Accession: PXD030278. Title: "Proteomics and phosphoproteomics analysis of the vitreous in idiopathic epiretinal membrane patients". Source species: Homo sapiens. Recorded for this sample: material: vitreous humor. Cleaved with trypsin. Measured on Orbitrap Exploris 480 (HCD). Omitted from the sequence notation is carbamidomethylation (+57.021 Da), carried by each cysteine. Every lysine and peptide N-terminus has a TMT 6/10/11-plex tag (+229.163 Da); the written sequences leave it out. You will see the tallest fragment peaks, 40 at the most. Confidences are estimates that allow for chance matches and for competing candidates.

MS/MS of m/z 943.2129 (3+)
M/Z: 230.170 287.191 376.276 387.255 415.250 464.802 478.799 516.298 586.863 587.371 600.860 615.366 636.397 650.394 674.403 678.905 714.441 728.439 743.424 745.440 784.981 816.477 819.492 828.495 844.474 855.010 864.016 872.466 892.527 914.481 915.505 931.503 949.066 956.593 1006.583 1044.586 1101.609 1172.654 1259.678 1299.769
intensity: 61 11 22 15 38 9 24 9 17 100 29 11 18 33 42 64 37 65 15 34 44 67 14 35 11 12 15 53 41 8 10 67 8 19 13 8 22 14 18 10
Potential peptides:
1. GQPSKPFVGVLSAGIN[+0.9840]AASPNK [99%]
Mods: deamidation on N16
Molecular formula: C119[13C]12H214N29[15N]3O36
Monoisotopic mass: 2826.6212 Da
Share of listed intensity explained: 83%
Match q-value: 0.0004
Protein match: Maltose/maltodextrin-binding periplasmic protein (malE, P0AEX9)
Residues: 278-299
Protein's organism: Escherichia coli
Order not fixed by the main ion series: P3-K5, P6-F7, P20-N21
Annotated peaks: 230.170 [tag ion] | 287.191 [b1] | 376.276 [y1] | 387.255 [a2] | 415.250 [b2] | 478.799 [b5²⁺] | 587.371 [y3] | 600.860 [b7²⁺] | 650.394 [b8²⁺] | 674.403 [y4] | 678.905 [b9²⁺] | 728.439 [b10²⁺] | 745.440 [y5] | 784.981 [b11²⁺] | 816.477 [y6] | 819.492 [b12-H2O²⁺] | 828.495 [b12²⁺] | 855.010 [b13-H2O²⁺] | 864.016 [b13²⁺] | 892.527 [b14²⁺] | 914.481 [y7-NH3] | 931.503 [y7] | 949.066 [b15²⁺] | 956.593 [b5] | 1006.583 [b16²⁺] | 1044.586 [y8] | 1101.609 [y9] | 1172.654 [y10] | 1259.678 [y11] | 1299.769 [b8]